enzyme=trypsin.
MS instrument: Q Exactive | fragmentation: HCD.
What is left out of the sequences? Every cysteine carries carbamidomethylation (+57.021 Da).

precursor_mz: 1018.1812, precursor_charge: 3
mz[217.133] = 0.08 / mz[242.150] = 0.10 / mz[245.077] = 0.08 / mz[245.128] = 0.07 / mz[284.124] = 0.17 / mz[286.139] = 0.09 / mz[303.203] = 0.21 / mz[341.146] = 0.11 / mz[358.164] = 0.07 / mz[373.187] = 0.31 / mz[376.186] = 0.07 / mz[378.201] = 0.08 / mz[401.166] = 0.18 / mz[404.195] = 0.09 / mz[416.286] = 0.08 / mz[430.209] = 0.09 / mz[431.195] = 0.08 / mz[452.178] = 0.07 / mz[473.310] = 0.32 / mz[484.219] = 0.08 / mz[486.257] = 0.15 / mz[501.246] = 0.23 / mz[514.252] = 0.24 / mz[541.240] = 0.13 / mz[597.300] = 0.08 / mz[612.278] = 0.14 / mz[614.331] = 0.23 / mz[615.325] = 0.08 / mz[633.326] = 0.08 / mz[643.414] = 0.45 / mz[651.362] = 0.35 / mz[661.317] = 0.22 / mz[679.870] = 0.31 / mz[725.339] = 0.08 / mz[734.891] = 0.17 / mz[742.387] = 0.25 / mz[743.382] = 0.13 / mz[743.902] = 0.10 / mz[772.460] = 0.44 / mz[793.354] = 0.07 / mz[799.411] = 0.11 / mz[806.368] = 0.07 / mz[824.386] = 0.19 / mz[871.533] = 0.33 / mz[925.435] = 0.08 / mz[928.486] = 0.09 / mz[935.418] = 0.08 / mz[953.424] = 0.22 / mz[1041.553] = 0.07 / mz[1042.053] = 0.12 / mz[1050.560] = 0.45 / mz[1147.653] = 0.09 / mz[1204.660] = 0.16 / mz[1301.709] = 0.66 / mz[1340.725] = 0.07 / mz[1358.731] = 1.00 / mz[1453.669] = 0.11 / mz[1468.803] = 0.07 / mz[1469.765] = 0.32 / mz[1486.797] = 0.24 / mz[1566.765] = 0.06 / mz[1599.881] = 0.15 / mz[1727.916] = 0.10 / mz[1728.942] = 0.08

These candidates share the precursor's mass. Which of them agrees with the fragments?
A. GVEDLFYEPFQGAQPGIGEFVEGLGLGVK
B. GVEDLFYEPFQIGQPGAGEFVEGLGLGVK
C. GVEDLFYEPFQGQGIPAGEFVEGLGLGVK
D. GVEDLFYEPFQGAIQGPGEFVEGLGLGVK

Which one? D, GVEDLFYEPFQGAIQGPGEFVEGLGLGVK. Matched b and y ions per candidate: 19 for A, 17 for B, 17 for C and 26 for D.

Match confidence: near certain
Peak labels: {"int PF-CO": 217.133, "int IQ": 242.150, "int ED": 245.077, "int PF": 245.128, "int PGE": 284.124, "b3": 286.139, "y3": 303.203, "int GPGE": 341.146, "int EDL": 358.164, "int PFQ": 373.187, "int DLF": 376.186, "b4": 401.166, "int FQGA": 404.195, "y4": 416.286, "int PFQG": 430.209, "int PGEF": 431.195, "y5": 473.310, "a5": 486.257, "int PFQGA": 501.246, "b5": 514.252, "int PFQGAI": 614.331, "a6": 633.326, "y7": 643.414, "y13²⁺": 651.362, "b6": 661.317, "y14²⁺": 679.870, "y15-H2O²⁺": 734.891, "y15²⁺": 743.902, "y8": 772.460, "b7-H2O": 806.368, "b7": 824.386, "y9": 871.533, "a8": 925.435, "y19²⁺": 928.486, "b8-H2O": 935.418, "b8": 953.424, "y21-H2O²⁺": 1041.553, "y21-NH3²⁺": 1042.053, "y21²⁺": 1050.560, "y11": 1147.653, "y12": 1204.660, "y13": 1301.709, "y14-H2O": 1340.725, "y14": 1358.731, "b13": 1453.669, "y15-H2O": 1468.803, "y15-NH3": 1469.765, "y15": 1486.797, "b14": 1566.765, "y16": 1599.881, "y18": 1727.916}